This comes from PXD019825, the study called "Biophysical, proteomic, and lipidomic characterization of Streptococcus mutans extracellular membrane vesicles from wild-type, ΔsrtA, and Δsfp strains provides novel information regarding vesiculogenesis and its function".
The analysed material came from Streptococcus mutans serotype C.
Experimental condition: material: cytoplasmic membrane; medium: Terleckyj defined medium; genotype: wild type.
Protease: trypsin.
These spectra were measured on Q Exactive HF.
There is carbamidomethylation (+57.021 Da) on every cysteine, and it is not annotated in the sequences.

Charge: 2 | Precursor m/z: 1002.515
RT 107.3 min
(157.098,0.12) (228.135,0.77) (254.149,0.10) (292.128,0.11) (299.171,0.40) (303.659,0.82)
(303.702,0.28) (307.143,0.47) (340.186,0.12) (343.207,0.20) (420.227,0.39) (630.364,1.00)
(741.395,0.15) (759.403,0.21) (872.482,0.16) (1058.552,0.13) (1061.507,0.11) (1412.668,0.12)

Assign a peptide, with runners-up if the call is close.
GVAALYQNEWIEPILCK (99%)

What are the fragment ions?
| m/z | ion |
|---|---|
| 157.10 | b2 |
| 228.14 | b3 |
| 292.13 | YQ internal |
| 299.17 | b4 |
| 307.14 | y2 |
| 340.19 | IEP internal |
| 420.23 | y3 |
| 630.36 | y5 |
| 741.40 | y6-H2O |
| 759.40 | y6 |
| 872.48 | y7 |
| 1058.55 | y8 |
| 1412.67 | y11-NH3 |

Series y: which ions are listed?
y2, y3, y5, y6, y7 and y8.

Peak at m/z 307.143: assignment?
The peak at m/z 307.143 is y2: the last 2 residues (CK), charge 1+.

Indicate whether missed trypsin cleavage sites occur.
None were missed.

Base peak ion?
m/z 630.364 is y5: the last 5 residues (PILCK), charge 1+.